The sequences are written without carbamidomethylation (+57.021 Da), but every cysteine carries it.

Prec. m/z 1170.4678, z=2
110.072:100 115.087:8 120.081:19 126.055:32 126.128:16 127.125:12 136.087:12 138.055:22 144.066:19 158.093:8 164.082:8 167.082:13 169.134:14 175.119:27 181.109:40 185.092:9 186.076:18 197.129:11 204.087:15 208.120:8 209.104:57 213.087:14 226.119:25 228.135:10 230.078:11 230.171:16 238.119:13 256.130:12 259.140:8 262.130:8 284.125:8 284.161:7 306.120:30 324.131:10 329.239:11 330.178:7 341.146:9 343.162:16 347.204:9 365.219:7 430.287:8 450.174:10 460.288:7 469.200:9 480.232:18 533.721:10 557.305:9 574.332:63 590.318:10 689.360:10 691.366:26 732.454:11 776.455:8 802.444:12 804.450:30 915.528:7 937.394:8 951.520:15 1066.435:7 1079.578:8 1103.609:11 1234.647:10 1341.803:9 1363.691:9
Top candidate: HADGS[+79.9663]FS[+79.9663]DEMSTILDNLATR
Match probability: 0.99
Competing matches: none
Modifications: phosphorylation on S5 and phosphorylation on S7
Calculated mass: 2338.9178 Da
Precursor error: +1.4 ppm
Share of listed intensity explained: 49%
Precursor neutral mass: 2338.921 Da
Order not shown by the fragments: H1-A2, G4-D8, S11-T12, A18-T19
Peak assignments: 110.072 (H immonium); 120.081 (F immonium); 158.093 (y_1-NH3); 175.119 (y_1); 181.109 (a_2); 209.104 (b_2); 228.135 (int. NL); 230.078 (int. DN); 259.140 (y_2-NH3); 306.120 (b_3-H2O); 324.131 (b_3); 330.178 (y_3-NH3); 343.162 (int. LDN); 347.204 (y_3); 450.174 (b_5-H3PO4); 460.288 (y_4); 557.305 (y_5-NH3); 574.332 (y_5); 689.360 (y_6); 802.444 (y_7); 915.528 (y_8); 1103.609 (y_10); 1234.647 (y_11); 1363.691 (y_12)

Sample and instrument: organism=Mus musculus. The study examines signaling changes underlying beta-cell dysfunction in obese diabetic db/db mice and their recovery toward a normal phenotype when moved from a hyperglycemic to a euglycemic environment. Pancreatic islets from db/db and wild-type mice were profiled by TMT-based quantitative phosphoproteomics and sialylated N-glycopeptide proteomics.